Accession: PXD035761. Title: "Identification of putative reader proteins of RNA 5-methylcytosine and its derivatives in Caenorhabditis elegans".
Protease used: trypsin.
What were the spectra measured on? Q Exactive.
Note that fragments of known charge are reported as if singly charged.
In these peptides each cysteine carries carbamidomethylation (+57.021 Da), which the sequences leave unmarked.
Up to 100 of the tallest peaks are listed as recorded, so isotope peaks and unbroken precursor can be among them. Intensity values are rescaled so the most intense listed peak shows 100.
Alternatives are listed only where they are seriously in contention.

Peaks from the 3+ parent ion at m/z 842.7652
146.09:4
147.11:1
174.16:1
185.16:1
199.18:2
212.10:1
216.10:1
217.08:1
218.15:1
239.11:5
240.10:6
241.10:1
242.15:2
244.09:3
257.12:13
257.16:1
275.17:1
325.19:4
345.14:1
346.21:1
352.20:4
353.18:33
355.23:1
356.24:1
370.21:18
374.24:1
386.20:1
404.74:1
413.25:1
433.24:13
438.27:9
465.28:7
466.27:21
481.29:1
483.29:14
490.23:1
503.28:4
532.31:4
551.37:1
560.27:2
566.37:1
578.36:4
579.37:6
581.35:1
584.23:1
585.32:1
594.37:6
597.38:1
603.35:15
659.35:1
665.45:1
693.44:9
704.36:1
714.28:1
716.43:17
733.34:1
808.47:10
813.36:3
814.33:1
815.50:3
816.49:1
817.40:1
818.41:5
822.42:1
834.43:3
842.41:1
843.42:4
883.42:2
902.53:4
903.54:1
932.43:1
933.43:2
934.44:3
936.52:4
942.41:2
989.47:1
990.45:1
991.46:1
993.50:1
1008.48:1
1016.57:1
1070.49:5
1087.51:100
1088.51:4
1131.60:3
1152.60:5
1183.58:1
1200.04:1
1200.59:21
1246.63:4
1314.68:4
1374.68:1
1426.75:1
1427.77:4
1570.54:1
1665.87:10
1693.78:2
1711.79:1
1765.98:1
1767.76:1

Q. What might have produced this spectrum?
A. PNRLIVDQSEQDDNSVIAVSQAK [0.99]

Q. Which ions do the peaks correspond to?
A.
m/z 147.11: y1
m/z 212.10: b2
m/z 218.15: y2
m/z 345.14: internal-QSE
m/z 346.21: y3
m/z 386.20: internal-AVSQ
m/z 404.74: b7^2
m/z 433.24: y4
m/z 481.29: b4
m/z 503.28: b9-H2O^2
m/z 532.31: y5
m/z 594.37: b5
m/z 603.35: y6
m/z 665.45: a6
m/z 693.44: b6
m/z 716.43: y7
m/z 808.47: b7
m/z 815.50: y8
m/z 902.53: y9
m/z 936.52: b8
m/z 989.47: b18-NH3^2
m/z 1016.57: y10
m/z 1131.60: y11
m/z 1152.60: b10
m/z 1246.63: y12
m/z 1374.68: y13
m/z 1693.78: b15-H2O
m/z 1711.79: b15

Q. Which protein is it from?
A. Transitional endoplasmic reticulum ATPase homolog 1 (cdc-48.1, P54811), residues 29 to 51.

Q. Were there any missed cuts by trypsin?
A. missed=1; after R3.